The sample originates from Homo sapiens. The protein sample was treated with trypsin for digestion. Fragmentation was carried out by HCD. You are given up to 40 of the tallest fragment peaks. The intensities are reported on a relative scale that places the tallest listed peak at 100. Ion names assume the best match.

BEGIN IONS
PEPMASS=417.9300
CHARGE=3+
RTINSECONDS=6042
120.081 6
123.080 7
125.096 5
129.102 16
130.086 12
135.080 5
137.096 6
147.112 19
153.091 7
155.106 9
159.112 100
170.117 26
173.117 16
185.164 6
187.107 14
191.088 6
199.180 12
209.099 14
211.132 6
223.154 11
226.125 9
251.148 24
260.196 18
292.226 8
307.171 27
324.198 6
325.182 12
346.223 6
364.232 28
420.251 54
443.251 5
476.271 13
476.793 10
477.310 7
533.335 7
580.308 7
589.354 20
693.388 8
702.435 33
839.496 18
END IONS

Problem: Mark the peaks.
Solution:
* 129.10 = y1-H2O
* 130.09 = y1-NH3
* 147.11 = y1
* 159.11 = a2
* 187.11 = b2
* 223.15 = internal-LH-CO
* 251.15 = internal-LH
* 260.20 = y2
* 364.23 = internal-ILH
* 420.25 = y7++
* 443.25 = internal-LLSQ[Deamidated]
* 476.27 = y4
* 476.79 = y8++
* 533.34 = y9++
* 589.35 = y5
* 702.44 = y6
* 839.50 = y7

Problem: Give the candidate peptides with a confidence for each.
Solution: SVILHLLSQ[Deamidated]LK (probable, 90%)